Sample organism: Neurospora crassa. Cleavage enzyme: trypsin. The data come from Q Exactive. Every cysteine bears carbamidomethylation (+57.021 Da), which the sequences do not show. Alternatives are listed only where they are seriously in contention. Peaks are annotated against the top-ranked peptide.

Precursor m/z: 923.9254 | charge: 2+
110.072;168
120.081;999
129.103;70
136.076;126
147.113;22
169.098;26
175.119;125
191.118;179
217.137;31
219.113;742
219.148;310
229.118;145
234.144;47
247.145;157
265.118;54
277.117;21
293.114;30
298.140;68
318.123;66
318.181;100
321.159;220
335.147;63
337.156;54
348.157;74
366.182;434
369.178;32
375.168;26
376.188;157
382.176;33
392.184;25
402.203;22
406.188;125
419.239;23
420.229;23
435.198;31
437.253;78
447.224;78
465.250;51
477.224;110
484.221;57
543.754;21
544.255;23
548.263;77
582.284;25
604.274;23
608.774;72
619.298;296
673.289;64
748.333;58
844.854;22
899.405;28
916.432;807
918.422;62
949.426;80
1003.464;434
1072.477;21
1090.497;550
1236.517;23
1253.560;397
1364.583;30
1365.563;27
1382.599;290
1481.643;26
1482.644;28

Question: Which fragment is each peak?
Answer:
175.119 → y1 +R
335.147 → y2 +C
406.188 → y3 +A
477.224 → y4 +A
548.263 → y5 +A
619.298 → y6 +A
916.432 → y9 +PAE
1003.464 → y10 +S
1090.497 → y11 +S
1253.560 → y12 +Y
1382.599 → y13 +E
219.113 → b2 +FA
366.182 → b3 +F
465.250 → b4 +V
318.123 → y2-NH3
899.405 → y9-NH3
1072.477 → y11-H2O
1364.583 → y13-H2O
1365.563 → y13-NH3
191.118 → a2
437.253 → a4
169.098 → internal PA
219.148 → internal FV-CO
229.118 → internal VE
247.145 → internal FV
265.118 → internal EY-CO
293.114 → internal EY
298.140 → internal PAE
318.181 → internal AFV
369.178 → internal PAEA
376.188 → internal FVE
392.184 → internal VEY
447.224 → internal AFVE
120.081 → immonium F
136.076 → immonium Y

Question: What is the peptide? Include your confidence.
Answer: FAFVEYSSPAEAAAACR
Probability: 0.99